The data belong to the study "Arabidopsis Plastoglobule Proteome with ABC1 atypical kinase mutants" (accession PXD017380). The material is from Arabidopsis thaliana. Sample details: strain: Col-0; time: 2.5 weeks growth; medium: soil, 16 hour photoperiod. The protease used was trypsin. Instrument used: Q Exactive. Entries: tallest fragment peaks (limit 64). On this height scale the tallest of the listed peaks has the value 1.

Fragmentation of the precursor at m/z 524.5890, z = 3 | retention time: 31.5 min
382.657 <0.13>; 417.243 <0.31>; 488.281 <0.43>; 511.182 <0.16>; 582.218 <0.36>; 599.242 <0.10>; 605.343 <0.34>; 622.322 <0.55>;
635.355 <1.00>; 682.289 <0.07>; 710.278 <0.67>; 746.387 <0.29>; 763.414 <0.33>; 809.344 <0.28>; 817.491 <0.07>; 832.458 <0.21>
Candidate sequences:
1. DEHEAQVQFALER (prob. 99%)
Formula: C67H102N20O24
Theoretical neutral mass: 1570.7376 Da
Peak identities:
382.657 <0.13> (unassigned); 417.243 <0.31> (unassigned); 488.281 <0.43> (y4); 511.182 <0.16> (b4); 582.218 <0.36> (b5); 599.242 <0.10> (unassigned); 605.343 <0.34> (unassigned); 622.322 <0.55> (unassigned);
635.355 <1.00> (y5); 682.289 <0.07> (unassigned); 710.278 <0.67> (b6); 746.387 <0.29> (y6-NH3); 763.414 <0.33> (y6); 809.344 <0.28> (b7); 817.491 <0.07> (unassigned); 832.458 <0.21> (unassigned)